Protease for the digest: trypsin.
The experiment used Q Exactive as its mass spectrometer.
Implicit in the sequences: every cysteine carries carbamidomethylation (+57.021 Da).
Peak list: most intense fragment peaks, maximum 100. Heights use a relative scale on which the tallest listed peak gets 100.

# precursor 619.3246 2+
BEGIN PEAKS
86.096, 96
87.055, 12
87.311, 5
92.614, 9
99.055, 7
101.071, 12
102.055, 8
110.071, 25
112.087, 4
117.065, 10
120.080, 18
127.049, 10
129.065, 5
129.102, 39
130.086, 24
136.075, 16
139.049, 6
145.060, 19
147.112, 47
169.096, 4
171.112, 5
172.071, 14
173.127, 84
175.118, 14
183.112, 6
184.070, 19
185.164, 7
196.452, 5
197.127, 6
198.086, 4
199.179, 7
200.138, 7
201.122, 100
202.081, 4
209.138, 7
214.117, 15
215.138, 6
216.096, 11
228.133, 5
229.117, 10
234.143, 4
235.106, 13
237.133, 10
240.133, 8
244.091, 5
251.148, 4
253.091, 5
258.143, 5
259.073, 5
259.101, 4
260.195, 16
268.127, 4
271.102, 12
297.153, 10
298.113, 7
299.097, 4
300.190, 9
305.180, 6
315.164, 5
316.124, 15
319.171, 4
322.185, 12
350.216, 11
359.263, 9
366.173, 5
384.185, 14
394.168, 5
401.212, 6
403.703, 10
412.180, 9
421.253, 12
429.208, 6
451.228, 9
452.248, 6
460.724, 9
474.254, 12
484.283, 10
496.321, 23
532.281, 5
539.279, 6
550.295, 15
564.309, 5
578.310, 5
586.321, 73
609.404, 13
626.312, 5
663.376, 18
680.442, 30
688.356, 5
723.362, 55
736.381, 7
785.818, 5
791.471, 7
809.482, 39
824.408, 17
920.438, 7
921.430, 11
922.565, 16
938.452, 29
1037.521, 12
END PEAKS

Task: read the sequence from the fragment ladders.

With a charge of 2+, the precursor at m/z 619.3246 amounts to 1236.635 Da as a neutral molecule.

The y series goes from the C-terminus, and its starting value is water plus a proton (19.018):
y1 147.112: +128.094 = K
y3 305.180: +158.068 = a gap consistent with A + S, or G + T
y4 452.248: +147.068 = F
y5 539.279: +87.031 = S
y6 626.312: +87.033 = S
y7 723.362: +97.050 = P
y8 824.408: +101.046 = T
y9 938.452: +114.044 = N
y10 1037.521: +99.069 = V
Final y -> MH+: 200.12 = a gap consistent with L/I + S, or T + V

b series, N-terminal residue first, counted from a proton (1.007):
b2 201.122: +200.115 = a gap consistent with L/I + S, or T + V
b3 300.190: +99.068 = V

These steps get as far as [200.115]VNTPSSF[158.068]K, leaving the gaps open.

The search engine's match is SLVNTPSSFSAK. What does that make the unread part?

200.115: SL, 200.116 by calculation
158.068: SA, 158.069 by calculation
Peptide mass: 1236.635 Da (calculated).

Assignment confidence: confident
Fragment annotation: y1 147.112; y3 305.180; y4 452.248; y5 539.279; y6 626.312; y7 723.362; y8 824.408; y9 938.452; y10 1037.521; b2 201.122; b3 300.190; y1-H2O 129.102; y1-NH3 130.086; y2-H2O 200.138; y8-H2O^2 403.703; y9-H2O 920.438; y9-NH3 921.430; y9-H2O^2 460.724; b2-H2O 183.112; a2 173.127; internal VNT-H2O 297.153; internal VNT 315.164; Imm-L/I 86.096; Imm-N 87.055; Imm-F 120.080